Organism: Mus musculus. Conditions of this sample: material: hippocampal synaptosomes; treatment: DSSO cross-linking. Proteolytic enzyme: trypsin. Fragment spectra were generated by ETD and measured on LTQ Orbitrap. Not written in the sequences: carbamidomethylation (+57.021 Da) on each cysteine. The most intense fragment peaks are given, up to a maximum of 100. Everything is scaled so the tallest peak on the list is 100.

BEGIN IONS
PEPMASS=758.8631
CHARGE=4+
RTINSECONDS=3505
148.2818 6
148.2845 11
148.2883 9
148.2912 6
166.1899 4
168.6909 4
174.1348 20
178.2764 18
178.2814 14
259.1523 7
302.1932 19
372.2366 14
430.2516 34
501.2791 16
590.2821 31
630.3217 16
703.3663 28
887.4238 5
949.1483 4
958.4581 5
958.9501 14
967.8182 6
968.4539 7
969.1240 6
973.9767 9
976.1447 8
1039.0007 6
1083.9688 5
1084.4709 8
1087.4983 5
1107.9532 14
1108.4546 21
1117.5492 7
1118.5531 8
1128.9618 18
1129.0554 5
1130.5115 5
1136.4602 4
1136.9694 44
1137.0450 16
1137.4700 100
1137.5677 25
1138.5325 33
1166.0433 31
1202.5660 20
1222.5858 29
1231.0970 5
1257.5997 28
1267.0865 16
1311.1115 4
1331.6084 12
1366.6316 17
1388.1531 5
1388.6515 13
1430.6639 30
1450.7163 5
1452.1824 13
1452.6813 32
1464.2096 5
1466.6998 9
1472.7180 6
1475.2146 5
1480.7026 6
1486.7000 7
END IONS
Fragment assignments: 430.2516 -> c3, 1138.5325 -> c19(2+), 1452.6813 -> c24(2+) isotope, 1166.0433 -> z20(2+), 590.2821 -> c4, 1430.6639 -> z24(2+), 1222.5858 -> z21(2+), 703.3663 -> c5, 174.1348 -> c1, 1202.5660 -> c20(2+), 302.1932 -> c2, 1366.6316 -> z23(2+), 501.2791 -> z4, 630.3217 -> z5, 1267.0865 -> c21(2+), 372.2366 -> z3, 958.9501 -> z17(2+), 1452.1824 -> c24(2+), 1388.6515 -> c23(2+) isotope, 1331.6084 -> c22(2+), 973.9767 -> c16(2+), 1118.5531 -> c8 isotope, 259.1523 -> z2, 968.4539 -> c24(3+), 1117.5492 -> c8, 1388.1531 -> c23(2+), 1087.4983 -> z9, 887.4238 -> z7, 958.4581 -> z8
Likeliest peptide: RQQCLREEQVNNSTVSEAEQEELQK
Certainty: 0.99
Matched intensity: 53% | Bonds covered: 15 of 24 | Precursor neutral mass: 3031.423 Da